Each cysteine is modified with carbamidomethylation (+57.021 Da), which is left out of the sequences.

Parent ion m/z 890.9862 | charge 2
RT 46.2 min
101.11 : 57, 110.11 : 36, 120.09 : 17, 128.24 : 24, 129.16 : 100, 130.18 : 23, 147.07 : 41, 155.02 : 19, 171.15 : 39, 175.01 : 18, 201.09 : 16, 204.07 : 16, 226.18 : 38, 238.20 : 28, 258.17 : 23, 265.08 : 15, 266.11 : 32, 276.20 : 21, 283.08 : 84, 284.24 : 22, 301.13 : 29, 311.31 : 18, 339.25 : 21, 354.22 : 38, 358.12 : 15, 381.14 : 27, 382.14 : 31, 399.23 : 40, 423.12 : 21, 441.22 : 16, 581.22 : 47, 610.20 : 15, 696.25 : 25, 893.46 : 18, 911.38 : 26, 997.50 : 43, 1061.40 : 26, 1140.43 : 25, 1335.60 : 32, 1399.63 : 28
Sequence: GPQVPAGLPM[Oxidation]TEAQLKK (prob. 90%)
Mods: oxidation on M10 | Chemical formula: C78H133N21O24S | Monoisotopic mass: 1779.9553 Da | Error: +1.4 ppm | Matched intensity: 28% | Bonds covered: 5 of 16 | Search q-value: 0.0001 | Order not fixed by the main ion series: G1-P2, P5-L8, P9-K16
Fragment ions:
283.08 b3
147.07 y1
354.22 a4
266.11 b3-NH3
382.14 b4
1399.63 y13
1061.40 y9
258.17 y2-NH3
155.02 b2
265.08 b3-H2O

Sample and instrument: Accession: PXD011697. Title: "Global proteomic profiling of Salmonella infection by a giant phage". Sample organism: Salmonella phage SPN3US. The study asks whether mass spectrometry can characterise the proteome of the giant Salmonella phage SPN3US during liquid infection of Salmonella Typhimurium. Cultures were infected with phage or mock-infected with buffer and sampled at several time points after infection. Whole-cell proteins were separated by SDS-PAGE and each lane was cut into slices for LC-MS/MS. Sample details: material: cells; medium: M9CA medium with glucose. Protease: trypsin. Which instrument? Orbitrap Fusion Lumos. MS2 resolution: low (0.5 m/z tolerance).